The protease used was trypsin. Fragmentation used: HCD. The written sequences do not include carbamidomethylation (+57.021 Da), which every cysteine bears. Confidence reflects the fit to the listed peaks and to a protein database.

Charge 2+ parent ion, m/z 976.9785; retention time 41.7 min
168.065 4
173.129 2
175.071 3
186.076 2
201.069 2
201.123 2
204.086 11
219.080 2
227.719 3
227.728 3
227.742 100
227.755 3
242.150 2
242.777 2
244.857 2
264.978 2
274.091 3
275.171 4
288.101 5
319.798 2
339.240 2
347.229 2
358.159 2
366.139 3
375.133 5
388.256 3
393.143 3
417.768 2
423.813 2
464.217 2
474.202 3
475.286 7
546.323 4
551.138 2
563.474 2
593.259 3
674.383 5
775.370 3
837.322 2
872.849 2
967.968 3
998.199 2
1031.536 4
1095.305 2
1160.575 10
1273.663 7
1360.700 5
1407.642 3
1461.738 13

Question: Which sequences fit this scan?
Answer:
1. SSMSVTSLEDELQASIQK (very strong, 99%)

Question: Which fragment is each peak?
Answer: 1461.74 y13+, 1160.58 y10+, 475.29 y4+, 1273.66 y11+, 375.13 b4-H2O+, 1360.70 y12+, 674.38 y6+, 288.10 b3-H2O+, 1031.54 y9+, 275.17 y2+, 546.32 y5+, 775.37 b8-H2O+, 393.14 b4+, 388.26 y3+, 1407.64 b13+, 593.26 b6+, 967.97 p-H2O++, 175.07 b2+, 474.20 b5-H2O+, 358.16 internal-LED

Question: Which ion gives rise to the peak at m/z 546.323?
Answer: m/z 546.323 is labelled y5+, which refers to the last 5 residues (ASIQK), charge 1+.

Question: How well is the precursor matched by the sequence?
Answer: That is an error of +0.8 ppm, since the calculated m/z is 976.9777.

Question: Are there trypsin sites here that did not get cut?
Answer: No, none.

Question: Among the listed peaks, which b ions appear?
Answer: b2, b4, b6 and b13.